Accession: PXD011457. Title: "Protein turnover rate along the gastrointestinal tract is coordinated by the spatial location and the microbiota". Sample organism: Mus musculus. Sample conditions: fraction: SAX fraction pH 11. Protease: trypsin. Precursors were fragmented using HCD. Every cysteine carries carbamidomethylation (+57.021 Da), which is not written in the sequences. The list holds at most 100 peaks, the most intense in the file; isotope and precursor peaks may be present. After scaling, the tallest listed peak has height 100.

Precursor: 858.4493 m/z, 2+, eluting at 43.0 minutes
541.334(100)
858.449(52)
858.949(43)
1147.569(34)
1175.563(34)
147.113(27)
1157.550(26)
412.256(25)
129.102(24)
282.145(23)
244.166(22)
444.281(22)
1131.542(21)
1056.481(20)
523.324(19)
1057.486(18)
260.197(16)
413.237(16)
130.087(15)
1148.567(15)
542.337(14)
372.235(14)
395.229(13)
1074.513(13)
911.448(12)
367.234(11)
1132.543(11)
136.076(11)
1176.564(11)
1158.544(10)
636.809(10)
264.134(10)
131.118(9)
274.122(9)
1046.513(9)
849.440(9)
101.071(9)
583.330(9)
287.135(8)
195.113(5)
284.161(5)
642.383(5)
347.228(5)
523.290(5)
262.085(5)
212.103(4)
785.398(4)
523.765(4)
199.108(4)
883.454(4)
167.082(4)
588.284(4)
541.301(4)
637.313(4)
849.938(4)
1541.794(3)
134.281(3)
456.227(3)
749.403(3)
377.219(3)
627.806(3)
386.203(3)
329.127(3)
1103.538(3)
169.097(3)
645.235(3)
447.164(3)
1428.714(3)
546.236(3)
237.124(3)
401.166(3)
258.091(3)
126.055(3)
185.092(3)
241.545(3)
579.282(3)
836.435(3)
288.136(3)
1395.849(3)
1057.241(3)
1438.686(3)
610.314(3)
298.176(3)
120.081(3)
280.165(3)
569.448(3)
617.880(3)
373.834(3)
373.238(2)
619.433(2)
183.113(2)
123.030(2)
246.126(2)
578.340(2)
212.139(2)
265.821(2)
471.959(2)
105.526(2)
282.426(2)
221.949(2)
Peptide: SKRPNPCAYTPPSLK, 99%
Molecular formula: C75H122N22O22S
Precursor error: +0.9 ppm
Matched intensity: 69%
Cleavages seen: 9 of 14
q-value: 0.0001
Measured neutral mass: 1714.884 Da
Stretches of unproven order: S1-R3, P4-N5, P6-A8
Fragment annotation:
  129.102 y1-H2O+
  130.087 y1-NH3+
  136.076 Imm-Y
  147.113 y1+
  167.082 internal PS-H2O
  185.092 internal PS
  195.113 internal PP
  199.108 b2-NH3+
  212.103 internal PN
  258.091 internal PC
  260.197 y2+
  264.134 internal PPS-H2O
  280.165 internal PSL-H2O
  282.145 internal PPS
  298.176 internal PSL
  329.127 internal PCA
  347.228 y3+
  372.235 b3+
  373.238 b3+ iso1
  395.229 internal PPSL
  444.281 y4+
  456.227 b8++
  523.324 y5-H2O+
  541.334 y5+
  542.337 y5+ iso1
  579.282 b10-H2O++
  583.330 b5+
  588.284 b10++
  627.806 b11-H2O++
  636.809 b11++
  637.313 b11++ iso1
  642.383 y6+
  785.398 b14++
  849.440 prec-H2O++
  849.938 prec-H2O++ iso1
  858.449 prec++
  858.949 prec++ iso1
  883.454 a8+
  911.448 b8+
  1046.513 a9+
  1074.513 b9+
  1147.569 a10+
  1148.567 a10+ iso1
  1157.550 b10-H2O+
  1158.544 b10-H2O+ iso1
  1175.563 b10+
  1176.564 b10+ iso1
  1438.686 b13-H2O+